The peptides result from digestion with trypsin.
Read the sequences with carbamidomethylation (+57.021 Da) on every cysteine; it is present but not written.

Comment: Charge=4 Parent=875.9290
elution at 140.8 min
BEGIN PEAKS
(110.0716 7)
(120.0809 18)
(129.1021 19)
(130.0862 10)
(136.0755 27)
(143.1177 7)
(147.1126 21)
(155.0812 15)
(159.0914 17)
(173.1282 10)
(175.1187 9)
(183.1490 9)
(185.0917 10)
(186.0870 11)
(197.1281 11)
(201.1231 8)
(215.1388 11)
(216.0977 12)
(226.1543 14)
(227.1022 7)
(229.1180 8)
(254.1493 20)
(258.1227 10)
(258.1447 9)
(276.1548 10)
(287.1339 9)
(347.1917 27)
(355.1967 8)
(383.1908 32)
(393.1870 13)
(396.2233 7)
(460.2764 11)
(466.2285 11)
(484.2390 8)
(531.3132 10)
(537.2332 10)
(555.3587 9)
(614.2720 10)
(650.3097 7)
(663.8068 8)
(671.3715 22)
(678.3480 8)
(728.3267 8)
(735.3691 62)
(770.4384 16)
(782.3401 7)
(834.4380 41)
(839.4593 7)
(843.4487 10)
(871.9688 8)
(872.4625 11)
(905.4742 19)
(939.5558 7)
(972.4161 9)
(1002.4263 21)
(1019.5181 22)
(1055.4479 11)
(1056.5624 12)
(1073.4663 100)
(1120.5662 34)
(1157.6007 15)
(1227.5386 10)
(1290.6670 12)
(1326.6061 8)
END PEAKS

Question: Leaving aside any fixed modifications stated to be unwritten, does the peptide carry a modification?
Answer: Yes, it carries oxidation on M30.

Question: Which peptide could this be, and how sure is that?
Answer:
- TPGHPEYGYAPGVETTTGPLGQGITNAVGM[+15.9949]AIAEK (0.99)

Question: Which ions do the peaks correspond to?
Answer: 1073.4663 = b10 | 735.3691 = y7 | 834.4380 = y8 | 1120.5662 = y11 | 383.1908 = int. PGVE | 347.1917 = y3 | 136.0755 = Y immonium | 671.3715 = y7-CH4SO | 1019.5181 = y10 | 1002.4263 = b9 | 147.1126 = y1 | 254.1493 = int. PGV | 129.1021 = y1-H2O | 905.4742 = y9 | 770.4384 = y8-CH4SO | 155.0812 = int. PG | 393.1870 = b4 | 1056.5624 = y11-CH4SO | 216.0977 = int. TN | 1290.6670 = y13 | 1055.4479 = b10-H2O | 460.2764 = y4 | 215.1388 = int. IT | 186.0870 = int. GQ | 197.1281 = int. IT-H2O | 531.3132 = y5 | 276.1548 = y2 | 1227.5386 = b12 | 130.0862 = y1-NH3 | 843.4487 = y17^2 | 614.2720 = b12^2 | 537.2332 = b10^2 | 258.1447 = y2-H2O | 287.1339 = int. TNA | 201.1231 = int. VE-CO | 678.3480 = y6 | 663.8068 = b13^2 | 229.1180 = int. VE | 1326.6061 = b13 | 728.3267 = b14^2 | 484.2390 = int. PGVET | 782.3401 = b7 | 396.2233 = int. PLGQ | 110.0716 = H immonium | 227.1022 = int. PE